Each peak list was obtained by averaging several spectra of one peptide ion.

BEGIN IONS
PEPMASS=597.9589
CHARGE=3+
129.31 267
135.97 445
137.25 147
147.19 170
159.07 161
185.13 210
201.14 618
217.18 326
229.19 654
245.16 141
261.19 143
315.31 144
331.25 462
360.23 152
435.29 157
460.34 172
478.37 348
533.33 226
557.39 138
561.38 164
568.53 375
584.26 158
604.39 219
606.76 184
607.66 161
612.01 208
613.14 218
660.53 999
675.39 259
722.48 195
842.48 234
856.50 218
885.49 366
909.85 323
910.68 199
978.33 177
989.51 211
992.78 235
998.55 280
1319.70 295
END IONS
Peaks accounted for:
| m/z | ion |
|---|---|
| 147.19 | y1 +K |
| 331.25 | y3 +PS |
| 478.37 | y4 +F |
| 722.48 | y6 +ED |
| 885.49 | y7 +Y |
| 998.55 | y8 +L |
| 568.53 | y9++ +H |
| 612.01 | y10++ +S |
| 1319.70 | y11 +P |
| 660.53 | y11++ |
| 229.19 | b2 +VE |
| 360.23 | b3 +M |
| 217.18 | y2-NH3 |
| 460.34 | y4-H2O |
| 201.14 | a2 |
| 135.97 | immonium Y |
Interpretation: VEMIPSHLYEDFPSK (high)
PTMs: none
Elemental formula: C82H122N18O25S
Calculated monoisotopic mass: 1790.8549 Da
Bonds covered: 11 of 14

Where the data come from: Biological source: Zea mays. Fragmentation technique: HCD. MS2 resolution: low (0.5 m/z tolerance).